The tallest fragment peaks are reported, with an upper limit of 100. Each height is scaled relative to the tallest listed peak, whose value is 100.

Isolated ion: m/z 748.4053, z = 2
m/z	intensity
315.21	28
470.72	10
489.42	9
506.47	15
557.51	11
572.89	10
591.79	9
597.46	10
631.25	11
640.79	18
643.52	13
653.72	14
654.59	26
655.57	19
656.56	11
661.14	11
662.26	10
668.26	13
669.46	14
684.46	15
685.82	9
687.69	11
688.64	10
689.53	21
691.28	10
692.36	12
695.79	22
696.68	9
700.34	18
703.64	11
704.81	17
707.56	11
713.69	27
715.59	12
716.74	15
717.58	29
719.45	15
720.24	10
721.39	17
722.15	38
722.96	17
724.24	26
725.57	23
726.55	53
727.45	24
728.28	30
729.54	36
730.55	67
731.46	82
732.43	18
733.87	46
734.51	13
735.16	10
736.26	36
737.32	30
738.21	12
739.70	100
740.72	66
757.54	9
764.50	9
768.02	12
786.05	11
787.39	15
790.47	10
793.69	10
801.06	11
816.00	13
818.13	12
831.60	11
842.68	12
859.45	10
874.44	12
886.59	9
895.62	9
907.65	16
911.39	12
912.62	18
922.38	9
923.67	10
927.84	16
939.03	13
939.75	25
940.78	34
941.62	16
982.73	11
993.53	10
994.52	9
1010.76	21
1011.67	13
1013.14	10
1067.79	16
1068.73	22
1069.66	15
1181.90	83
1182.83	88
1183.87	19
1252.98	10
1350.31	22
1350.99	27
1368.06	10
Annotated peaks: 315.21 [y3 +PAK], 557.51 [y6 +AGN], 842.68 [y8 +VW], 654.59 [b6], 939.75 [b8 +VW], 1010.76 [b9 +A], 1067.79 [b10 +G], 1181.90 [b11 +N], 739.70 [precursor-H2O 2+], 1011.67 [b9 M+1]
Putative IDs: {"RIPTGEVWAGNPAK": "good, 85%"}
Modifications: none; Molecular formula: C67H106N20O19; Theoretical neutral mass: 1494.7943 Da; Bond coverage: 5 of 13; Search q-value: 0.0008; Observed mass: 1494.796 Da

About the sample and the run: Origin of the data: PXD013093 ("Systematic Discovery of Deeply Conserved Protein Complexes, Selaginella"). Material from Selaginella moellendorffii was analysed. Protein cleavage by trypsin. The experiment used Orbitrap Fusion Lumos as its mass spectrometer. Fragment tolerance: 0.5 m/z.